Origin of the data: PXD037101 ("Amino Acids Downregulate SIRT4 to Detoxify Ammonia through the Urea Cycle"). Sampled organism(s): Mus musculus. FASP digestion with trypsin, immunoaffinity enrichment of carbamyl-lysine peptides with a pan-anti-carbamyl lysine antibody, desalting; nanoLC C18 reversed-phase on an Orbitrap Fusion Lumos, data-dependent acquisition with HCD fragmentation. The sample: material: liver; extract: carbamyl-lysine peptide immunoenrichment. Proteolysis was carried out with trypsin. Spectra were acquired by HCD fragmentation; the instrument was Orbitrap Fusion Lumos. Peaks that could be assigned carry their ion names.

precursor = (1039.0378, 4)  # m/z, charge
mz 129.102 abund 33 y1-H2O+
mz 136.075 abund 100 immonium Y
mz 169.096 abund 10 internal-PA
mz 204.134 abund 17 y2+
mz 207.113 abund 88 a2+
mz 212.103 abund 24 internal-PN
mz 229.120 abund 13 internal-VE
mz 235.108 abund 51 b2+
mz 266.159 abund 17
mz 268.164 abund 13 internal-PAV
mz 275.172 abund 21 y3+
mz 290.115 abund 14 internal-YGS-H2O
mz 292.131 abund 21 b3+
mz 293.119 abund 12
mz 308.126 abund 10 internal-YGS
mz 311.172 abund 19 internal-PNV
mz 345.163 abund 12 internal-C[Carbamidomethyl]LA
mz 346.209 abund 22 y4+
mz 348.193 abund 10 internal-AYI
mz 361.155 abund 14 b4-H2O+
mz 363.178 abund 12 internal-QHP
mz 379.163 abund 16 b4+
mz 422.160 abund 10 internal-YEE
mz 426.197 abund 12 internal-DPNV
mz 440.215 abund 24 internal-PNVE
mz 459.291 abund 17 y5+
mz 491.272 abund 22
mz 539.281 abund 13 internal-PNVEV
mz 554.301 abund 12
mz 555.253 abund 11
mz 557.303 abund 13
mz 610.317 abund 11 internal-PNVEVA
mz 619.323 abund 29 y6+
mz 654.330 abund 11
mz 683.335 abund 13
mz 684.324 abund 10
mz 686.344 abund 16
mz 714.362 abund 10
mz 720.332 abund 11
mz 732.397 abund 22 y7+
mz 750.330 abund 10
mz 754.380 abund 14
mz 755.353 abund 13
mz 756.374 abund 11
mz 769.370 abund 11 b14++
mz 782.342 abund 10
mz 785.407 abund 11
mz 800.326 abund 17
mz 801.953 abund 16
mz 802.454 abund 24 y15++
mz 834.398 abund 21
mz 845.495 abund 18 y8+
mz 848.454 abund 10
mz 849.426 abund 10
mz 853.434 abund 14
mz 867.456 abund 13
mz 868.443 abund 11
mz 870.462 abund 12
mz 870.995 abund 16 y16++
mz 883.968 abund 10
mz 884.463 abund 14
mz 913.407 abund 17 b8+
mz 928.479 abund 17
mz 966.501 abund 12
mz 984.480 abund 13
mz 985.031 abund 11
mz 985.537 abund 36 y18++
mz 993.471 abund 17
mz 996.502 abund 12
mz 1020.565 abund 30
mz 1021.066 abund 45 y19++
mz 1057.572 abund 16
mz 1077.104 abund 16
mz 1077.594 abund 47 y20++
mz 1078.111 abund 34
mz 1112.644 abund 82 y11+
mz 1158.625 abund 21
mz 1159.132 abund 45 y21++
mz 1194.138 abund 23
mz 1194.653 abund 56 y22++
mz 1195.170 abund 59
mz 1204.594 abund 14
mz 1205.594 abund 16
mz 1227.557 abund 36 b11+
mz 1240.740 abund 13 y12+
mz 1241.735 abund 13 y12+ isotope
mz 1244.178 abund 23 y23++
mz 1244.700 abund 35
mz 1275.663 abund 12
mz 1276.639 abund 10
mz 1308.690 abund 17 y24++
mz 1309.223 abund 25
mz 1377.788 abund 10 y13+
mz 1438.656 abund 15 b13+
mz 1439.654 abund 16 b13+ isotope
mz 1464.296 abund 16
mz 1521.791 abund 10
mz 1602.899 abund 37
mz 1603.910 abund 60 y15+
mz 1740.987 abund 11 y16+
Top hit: AYGSYEELAKDPNVEVAYIATQHPQ[Deamidated]HKPAVLLC[Carbamidomethyl]LAAGK
Match probability: 85%
Mods: deamidation on Q25 and carbamidomethylation on C33 | Formula: C187H290N48O57S | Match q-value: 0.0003 | Source protein: Trans-1,2-dihydrobenzene-1,2-diol dehydrogenase (Dhdh, Q9DBB8) | Protein's organism: Mus musculus | Order not fixed by the main ion series: A1-Y2, Y5-L8, A9-D11, P12-N13, T21-Q22, P24-Q25, P28-V30, G37-K38